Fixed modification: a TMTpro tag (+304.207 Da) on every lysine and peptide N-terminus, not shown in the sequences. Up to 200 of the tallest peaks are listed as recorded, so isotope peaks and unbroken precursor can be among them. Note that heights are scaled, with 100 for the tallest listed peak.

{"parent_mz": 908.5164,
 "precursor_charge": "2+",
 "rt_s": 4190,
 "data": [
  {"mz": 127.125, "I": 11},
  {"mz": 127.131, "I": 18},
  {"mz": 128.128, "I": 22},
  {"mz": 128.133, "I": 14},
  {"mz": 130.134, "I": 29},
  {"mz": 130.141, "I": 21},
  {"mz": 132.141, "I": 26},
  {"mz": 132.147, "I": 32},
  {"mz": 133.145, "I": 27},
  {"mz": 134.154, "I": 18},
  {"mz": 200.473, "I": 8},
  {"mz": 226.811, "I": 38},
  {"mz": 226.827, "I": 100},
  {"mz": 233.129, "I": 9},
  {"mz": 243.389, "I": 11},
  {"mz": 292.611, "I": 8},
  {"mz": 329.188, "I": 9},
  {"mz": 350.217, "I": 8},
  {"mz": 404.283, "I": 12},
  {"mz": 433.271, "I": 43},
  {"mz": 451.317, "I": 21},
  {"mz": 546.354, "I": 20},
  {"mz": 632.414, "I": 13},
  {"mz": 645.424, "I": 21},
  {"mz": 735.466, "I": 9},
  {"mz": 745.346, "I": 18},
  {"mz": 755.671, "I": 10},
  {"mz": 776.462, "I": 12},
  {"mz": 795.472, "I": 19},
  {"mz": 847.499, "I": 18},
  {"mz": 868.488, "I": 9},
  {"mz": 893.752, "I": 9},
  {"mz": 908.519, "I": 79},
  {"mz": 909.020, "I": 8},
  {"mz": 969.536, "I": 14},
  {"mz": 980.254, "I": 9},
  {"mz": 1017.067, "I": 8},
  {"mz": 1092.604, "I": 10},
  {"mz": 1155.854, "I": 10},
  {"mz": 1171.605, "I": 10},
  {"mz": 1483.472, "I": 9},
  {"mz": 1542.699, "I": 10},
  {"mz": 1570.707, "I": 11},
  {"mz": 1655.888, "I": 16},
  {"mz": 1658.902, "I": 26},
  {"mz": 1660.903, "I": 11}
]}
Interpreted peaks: 451.317 y1 +K, 868.488 y5, 969.536 y6 +T, 1171.605 y8 +MA, 433.271 b1 +Q, 546.354 b2 +I, 645.424 b3 +V, 776.462 b4 +M, 847.499 b5 +A, 1092.604 b8 +TGS, 908.519 precursor^2, 127.125 tag reporter, 127.131 tag reporter, 128.128 tag reporter, 128.133 tag reporter, 130.134 tag reporter, 130.141 tag reporter, 132.141 tag reporter, 132.147 tag reporter, 133.145 tag reporter, 134.154 tag reporter, 909.020 precursor^2 isotope
What it could be: {"QIVMATGSWSK": "75%", "QLVMATGSWSK": "25%"}
Mass alone cannot separate the I and L versions.

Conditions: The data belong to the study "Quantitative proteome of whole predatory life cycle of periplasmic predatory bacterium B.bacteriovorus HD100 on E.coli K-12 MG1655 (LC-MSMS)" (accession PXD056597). Sample species: Bdellovibrio bacteriovorus HD100. Sample details: strain: HD100 and K-12 MG1655; material: cell pellet; genotype: wild type; medium: Ca/HEPES buffer. Digested with trypsin. Mass spectrometer: Orbitrap Fusion Lumos.